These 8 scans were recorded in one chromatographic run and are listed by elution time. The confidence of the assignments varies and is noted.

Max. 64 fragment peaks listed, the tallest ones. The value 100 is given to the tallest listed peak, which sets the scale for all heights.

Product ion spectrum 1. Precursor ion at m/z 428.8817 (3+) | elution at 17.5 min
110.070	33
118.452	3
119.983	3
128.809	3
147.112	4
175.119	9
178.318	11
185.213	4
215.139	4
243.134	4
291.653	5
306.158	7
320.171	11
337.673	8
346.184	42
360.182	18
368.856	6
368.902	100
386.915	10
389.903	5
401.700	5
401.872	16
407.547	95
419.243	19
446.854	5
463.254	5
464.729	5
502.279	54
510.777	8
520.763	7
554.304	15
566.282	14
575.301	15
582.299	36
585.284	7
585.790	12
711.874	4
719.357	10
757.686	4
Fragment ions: nothing assigned
First choice: no reliable match

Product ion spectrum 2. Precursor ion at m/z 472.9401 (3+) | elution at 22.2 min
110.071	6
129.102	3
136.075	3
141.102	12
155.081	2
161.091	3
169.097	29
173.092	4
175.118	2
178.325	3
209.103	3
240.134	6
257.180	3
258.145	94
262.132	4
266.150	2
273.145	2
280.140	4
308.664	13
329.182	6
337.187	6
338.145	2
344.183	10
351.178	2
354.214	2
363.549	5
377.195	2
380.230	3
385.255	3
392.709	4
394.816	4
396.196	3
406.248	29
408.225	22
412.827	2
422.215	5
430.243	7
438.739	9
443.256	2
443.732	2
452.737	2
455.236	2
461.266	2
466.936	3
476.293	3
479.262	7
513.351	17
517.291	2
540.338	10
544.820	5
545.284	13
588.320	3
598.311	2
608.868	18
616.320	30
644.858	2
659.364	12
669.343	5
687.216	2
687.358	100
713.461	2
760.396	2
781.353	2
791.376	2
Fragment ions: nothing assigned
First choice: unassigned

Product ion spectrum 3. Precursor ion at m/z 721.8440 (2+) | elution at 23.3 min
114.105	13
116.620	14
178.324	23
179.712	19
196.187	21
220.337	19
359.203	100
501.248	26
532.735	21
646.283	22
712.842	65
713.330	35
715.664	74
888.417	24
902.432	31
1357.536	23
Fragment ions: nothing assigned
First choice: no confident match

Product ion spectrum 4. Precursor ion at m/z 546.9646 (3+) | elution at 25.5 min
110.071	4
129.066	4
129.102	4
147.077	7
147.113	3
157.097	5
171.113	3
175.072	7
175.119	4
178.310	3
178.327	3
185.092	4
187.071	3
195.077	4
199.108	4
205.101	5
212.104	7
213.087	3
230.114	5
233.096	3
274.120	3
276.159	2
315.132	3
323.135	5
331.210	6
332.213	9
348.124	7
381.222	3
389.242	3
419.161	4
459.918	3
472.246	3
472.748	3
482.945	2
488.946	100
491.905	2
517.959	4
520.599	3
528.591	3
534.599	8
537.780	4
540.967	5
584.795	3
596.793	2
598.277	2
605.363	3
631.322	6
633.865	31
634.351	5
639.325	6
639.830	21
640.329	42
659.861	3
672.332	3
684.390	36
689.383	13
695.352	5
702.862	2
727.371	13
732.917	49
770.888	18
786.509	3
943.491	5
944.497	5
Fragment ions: imm. H (110.07), y1-18 (129.10), a2 (147.08), y1 (147.11), b2 (175.07), y2 (276.16), y3 (389.24), y15^3+ (488.95), y16^3+ (517.96), p-18^3+ (540.97), y12^2+ (605.36), y13^2+ (633.87), y14^2+ (684.39), y15^2+ (732.92), y7 (786.51)
First choice: SSPTGGASHAKGIVLEK
Posterior probability: 0.95

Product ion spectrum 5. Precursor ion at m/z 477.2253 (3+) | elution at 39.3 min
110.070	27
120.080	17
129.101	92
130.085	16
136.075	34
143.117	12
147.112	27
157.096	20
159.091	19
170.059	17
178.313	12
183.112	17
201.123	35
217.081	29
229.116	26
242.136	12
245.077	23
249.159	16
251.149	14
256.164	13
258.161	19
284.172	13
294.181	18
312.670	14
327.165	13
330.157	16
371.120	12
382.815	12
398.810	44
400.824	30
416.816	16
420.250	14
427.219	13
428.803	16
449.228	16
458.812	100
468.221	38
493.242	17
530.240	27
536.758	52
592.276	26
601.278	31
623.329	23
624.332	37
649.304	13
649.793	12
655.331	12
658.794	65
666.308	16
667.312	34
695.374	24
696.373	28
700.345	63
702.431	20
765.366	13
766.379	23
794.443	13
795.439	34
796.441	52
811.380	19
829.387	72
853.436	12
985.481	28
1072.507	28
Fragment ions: nothing assigned
First choice: unidentified

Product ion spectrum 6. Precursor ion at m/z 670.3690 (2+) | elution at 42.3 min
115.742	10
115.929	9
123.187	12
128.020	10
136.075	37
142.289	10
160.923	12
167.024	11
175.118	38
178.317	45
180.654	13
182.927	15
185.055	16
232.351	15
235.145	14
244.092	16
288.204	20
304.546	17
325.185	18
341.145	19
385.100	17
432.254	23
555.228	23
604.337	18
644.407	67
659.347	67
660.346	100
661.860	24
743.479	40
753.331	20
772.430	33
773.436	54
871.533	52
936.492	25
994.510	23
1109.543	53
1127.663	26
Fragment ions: nothing assigned
First choice: none found

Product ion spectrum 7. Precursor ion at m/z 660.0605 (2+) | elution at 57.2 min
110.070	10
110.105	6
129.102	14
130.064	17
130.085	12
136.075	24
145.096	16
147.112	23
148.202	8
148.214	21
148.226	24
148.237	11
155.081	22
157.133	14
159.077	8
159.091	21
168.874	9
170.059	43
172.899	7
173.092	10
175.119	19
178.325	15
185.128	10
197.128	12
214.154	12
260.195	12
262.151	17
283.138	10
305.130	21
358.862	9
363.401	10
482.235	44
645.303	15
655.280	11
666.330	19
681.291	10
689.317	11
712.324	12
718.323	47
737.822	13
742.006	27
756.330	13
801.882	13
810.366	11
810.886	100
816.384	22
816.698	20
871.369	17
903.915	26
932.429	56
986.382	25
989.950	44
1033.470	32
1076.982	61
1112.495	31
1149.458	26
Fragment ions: nothing assigned
First choice: not identified

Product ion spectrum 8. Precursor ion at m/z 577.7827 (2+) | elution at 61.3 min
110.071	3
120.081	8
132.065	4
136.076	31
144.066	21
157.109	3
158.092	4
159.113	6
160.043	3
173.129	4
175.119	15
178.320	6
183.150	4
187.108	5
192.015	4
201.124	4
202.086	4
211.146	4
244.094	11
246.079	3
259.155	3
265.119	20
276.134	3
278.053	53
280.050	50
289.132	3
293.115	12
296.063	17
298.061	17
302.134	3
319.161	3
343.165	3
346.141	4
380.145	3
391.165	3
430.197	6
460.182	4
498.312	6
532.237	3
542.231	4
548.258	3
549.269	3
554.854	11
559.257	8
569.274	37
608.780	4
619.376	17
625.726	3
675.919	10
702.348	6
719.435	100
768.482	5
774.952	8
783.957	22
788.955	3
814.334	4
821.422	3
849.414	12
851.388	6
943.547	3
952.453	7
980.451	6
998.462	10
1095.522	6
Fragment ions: imm. F (120.08), y1-18 (157.11), y1-17 (158.09), y1 (175.12), y2-17 (289.13), b5-17^2+ (343.17), b3 (532.24), p-17^2+ (569.27), b5 (702.35), b6 (849.41), y6 (851.39), a7 (952.45), b7 (980.45), y7 (998.46)
First choice: RFC[Nethylmaleimide]VAFMR
Posterior probability: 0.90

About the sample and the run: The study's record names Yarrowia lipolytica and Rhodotorula toruloides. Sample details: strain: IFO0880; material: cells; method: label-free data-dependent acquisition, Orbitrap Fusion Lumos. Enzymatic digestion was performed using trypsin. The experiment used HCD for fragmentation.